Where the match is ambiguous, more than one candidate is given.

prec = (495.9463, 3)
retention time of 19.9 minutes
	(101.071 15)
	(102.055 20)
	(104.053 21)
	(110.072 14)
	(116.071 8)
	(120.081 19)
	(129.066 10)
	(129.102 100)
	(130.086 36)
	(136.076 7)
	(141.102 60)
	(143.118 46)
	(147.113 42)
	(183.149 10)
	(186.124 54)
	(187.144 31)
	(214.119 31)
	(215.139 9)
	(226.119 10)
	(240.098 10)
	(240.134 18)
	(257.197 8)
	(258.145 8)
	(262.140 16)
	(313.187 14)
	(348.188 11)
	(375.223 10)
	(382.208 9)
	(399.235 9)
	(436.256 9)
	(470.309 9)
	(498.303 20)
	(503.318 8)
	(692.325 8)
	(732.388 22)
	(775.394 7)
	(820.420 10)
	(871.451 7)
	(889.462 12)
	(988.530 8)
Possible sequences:
1. (+57.02)-KVNVVEQEKIDK (prob. 70%)
2. K(+57.02)VNVVEQEKIDK (prob. 15%)
Measured neutral mass: 1484.817 Da
Ions assigned, assuming the first:
- 147.113: y1 +K
- 262.140: y2 +D
- 375.223: y3 +I
- 503.318: y4 +K
- 889.462: y7 +EQE
- 988.530: y8 +V
- 186.124: b1 +(+57.02)-K
- 399.235: b3 +VN
- 498.303: b4 +V
- 129.102: y1-18
- 130.086: y1-17
- 871.451: y7-18
- 382.208: b3-17
- 257.197: a2
- 470.309: a4
- 313.187: VNV internal
- 101.071: Q immonium
- 102.055: E immonium

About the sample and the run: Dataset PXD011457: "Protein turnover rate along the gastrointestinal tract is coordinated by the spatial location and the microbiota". Sampled organism(s): Mus musculus. Epithelial cells were lysed in boiling SDS buffer, digested with LysC by FASP and fractionated by SAX into pH fractions. Mucus samples were prepared by FASP with guanidinium chloride. Analysis was by nanoLC-MS/MS on a Q Exactive. Sample details: fraction: SAX fraction pH 11. Ion dissociation was performed by HCD.